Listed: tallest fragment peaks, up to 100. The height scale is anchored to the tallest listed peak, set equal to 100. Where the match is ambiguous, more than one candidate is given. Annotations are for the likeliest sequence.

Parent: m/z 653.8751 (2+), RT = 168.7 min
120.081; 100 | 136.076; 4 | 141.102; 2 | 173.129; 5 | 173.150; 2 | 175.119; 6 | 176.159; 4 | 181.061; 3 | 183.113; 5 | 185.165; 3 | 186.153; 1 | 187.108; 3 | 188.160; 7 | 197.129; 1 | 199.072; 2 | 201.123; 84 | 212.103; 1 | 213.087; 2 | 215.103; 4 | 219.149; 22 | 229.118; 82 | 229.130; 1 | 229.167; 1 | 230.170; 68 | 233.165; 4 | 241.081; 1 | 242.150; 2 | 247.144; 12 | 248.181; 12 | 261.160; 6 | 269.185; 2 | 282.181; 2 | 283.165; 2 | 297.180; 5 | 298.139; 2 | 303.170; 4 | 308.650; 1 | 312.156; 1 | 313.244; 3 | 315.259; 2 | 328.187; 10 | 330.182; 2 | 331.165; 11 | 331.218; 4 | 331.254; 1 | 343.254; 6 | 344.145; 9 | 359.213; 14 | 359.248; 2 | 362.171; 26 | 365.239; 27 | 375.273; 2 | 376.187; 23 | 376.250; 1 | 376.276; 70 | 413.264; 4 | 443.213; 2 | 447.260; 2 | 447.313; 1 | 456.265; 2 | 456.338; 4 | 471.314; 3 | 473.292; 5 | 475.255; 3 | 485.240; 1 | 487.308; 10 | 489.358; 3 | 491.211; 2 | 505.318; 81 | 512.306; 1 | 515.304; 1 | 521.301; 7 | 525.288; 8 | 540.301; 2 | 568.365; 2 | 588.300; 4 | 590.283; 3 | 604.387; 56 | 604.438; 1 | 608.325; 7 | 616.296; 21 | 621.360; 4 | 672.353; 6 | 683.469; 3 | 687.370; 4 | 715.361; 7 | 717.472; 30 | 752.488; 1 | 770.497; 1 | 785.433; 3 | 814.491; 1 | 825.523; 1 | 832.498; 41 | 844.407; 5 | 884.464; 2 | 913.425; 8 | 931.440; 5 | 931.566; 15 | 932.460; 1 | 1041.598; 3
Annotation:
376.276  y1
505.318  y2
604.387  y3
717.472  y4
832.498  y5
931.566  y6
229.118  b2
376.187  b3
475.255  b4
590.283  b5
359.248  y1-NH3
487.308  y2-H2O
814.491  y5-H2O
201.123  a2
447.260  a4
187.108  internal VD-CO
215.103  internal VD
219.149  internal FV-CO
233.165  internal LF-CO
247.144  internal FV
261.160  internal LF
328.187  internal VDL
362.171  internal FVD
120.081  immonium F
230.170  tag ion
Best match: DLFVDLVEK(+229.16) (99%)
Modified residues: a TMT 6/10/11-plex tag on K9 | Molecular formula: C58[13C]4H100N11[15N]O18 | Theoretical neutral mass: 1305.7383 Da | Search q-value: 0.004 | Taxon: Homo sapiens | Observed mass: 1305.736 Da | Order taken from the database: D1-L2

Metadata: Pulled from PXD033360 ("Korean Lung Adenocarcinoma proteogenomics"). The material is from Homo sapiens. Conditions of this sample: material: lung tissue; clinical group: never-smoker lung adenocarcinoma without EGFR or ALK alteration; extract: tryptic peptides, high-pH reversed-phase fraction, global proteome; fraction: 2. The digestion used trypsin. The measurements used Q Exactive as the mass spectrometer and HCD for fragmentation.